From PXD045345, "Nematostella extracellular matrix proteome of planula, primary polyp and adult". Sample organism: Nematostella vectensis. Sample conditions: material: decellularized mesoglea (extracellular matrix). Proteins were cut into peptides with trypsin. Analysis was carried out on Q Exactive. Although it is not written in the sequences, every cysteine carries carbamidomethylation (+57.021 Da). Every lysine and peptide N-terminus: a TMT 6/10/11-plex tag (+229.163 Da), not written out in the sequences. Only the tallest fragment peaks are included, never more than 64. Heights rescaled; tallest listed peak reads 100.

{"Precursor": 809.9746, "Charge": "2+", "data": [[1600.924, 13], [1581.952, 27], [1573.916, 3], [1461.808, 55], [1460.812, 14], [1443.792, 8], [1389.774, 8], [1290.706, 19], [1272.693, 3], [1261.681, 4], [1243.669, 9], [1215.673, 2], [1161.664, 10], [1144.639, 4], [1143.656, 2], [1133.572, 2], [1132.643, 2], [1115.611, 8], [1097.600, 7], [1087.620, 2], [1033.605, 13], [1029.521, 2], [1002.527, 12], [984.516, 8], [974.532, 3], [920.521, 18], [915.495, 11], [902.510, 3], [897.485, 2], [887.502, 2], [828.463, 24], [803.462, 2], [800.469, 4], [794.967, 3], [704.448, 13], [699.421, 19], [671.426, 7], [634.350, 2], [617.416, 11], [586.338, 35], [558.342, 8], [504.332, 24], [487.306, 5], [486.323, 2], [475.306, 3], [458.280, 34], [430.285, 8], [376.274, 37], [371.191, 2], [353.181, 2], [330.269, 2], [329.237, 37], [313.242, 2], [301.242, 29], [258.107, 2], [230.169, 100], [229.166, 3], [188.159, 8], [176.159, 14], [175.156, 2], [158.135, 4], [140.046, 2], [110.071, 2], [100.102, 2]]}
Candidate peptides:
  VEQLESSLQK (75%)
Precursor neutral mass: 1617.935 Da
What each peak is: 376.274 y1, 504.332 y2, 617.416 y3, 704.448 y4, 920.521 y6, 1033.605 y7, 1161.664 y8, 1290.706 y9, 329.237 b1, 458.280 b2, 586.338 b3, 699.421 b4, 828.463 b5, 915.495 b6, 1002.527 b7, 1115.611 b8, 1243.669 b9, 486.323 y2-H2O, 487.306 y2-NH3, 902.510 y6-H2O, 1143.656 y8-H2O, 1144.639 y8-NH3, 1272.693 y9-H2O, 897.485 b6-H2O, 984.516 b7-H2O, 1097.600 b8-H2O, 301.242 a1, 430.285 a2, 558.342 a3, 671.426 a4, 800.469 a5, 887.502 a6, 974.532 a7, 1087.620 a8, 1215.673 a9, 258.107 int(EQ), 353.181 int(EQL-H2O), 371.191 int(EQL), 230.169 tag ion